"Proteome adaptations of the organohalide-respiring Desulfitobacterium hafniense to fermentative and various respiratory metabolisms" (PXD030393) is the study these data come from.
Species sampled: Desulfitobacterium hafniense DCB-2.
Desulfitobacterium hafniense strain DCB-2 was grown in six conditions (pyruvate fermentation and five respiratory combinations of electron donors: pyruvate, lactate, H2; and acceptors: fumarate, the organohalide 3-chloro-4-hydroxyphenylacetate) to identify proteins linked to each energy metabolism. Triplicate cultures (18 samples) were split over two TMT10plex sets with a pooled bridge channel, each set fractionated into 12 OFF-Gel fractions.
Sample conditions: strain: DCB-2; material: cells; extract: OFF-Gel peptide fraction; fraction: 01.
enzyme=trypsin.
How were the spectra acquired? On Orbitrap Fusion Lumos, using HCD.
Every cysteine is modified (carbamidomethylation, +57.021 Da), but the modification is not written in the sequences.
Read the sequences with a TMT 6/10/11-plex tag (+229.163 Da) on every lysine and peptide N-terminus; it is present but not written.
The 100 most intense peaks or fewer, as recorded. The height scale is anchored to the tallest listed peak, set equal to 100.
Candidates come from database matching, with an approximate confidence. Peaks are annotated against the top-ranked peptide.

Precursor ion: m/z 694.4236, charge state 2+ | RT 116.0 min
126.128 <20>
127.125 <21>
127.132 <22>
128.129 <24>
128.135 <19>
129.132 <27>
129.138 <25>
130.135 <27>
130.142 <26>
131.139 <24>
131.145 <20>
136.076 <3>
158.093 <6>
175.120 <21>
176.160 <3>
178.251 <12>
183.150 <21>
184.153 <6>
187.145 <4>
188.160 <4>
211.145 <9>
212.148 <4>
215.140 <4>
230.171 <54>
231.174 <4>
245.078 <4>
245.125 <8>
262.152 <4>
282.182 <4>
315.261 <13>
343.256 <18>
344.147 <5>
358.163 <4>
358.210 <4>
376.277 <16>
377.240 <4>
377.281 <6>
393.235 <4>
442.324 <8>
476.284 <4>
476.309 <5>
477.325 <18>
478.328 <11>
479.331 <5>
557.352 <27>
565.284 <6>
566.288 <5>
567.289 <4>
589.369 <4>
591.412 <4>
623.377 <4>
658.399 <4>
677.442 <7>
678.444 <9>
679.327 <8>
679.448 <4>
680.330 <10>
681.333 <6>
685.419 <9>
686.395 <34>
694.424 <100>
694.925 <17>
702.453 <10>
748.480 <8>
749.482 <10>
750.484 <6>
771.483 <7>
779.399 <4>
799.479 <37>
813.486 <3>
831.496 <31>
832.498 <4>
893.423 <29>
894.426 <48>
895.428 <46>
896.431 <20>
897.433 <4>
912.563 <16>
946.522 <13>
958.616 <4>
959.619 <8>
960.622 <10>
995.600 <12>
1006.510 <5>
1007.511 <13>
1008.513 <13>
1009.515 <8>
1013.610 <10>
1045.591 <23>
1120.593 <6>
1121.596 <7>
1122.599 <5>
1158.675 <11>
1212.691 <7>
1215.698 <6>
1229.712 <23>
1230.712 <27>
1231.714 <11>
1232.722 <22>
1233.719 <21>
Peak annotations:
m/z 175.120: y1
m/z 262.152: y2
m/z 476.284: y4
m/z 589.369: y5
m/z 702.453: y6
m/z 831.496: y7
m/z 946.522: y8
m/z 1045.591: y9
m/z 343.256: b1
m/z 442.324: b2
m/z 557.352: b3
m/z 686.395: b4
m/z 799.479: b5
m/z 912.563: b6
m/z 1013.610: b7
m/z 158.093: y1-17
m/z 245.125: y2-17
m/z 358.210: y3-17
m/z 813.486: y7-18
m/z 995.600: b7-18
m/z 315.261: a1
m/z 658.399: a4
m/z 771.483: a5
m/z 685.419: precursor-18(2+)
m/z 694.424: precursor(2+)
m/z 344.147: int(VDE)
m/z 358.163: int(DEL)
m/z 230.171: intact tag
m/z 126.128: tag reporter
m/z 127.125: tag reporter
m/z 127.132: tag reporter
m/z 128.129: tag reporter
m/z 128.135: tag reporter
m/z 129.132: tag reporter
m/z 129.138: tag reporter
m/z 130.135: tag reporter
m/z 130.142: tag reporter
m/z 131.139: tag reporter
m/z 131.145: tag reporter
m/z 231.174: intact tag 13C
m/z 694.925: precursor(2+) 13C
m/z 832.498: y7 13C
Assignment: LVDELLTLSR 99%
PTMs: only the fixed ones; Error: +3.0 ppm; Explained intensity: 56%; Source protein: histidine kinase (Dhaf_4049, B8FT43); Residues: 283-292; Observed mass: 1386.833 Da
Looks chimeric with: YGDGGVDILPIASLTK [z=3] - y1 376.277, y2 477.325, b3 565.284, y4 677.442, b5 679.327, y5 748.480, b7 893.423, y7 958.616, b8 1006.510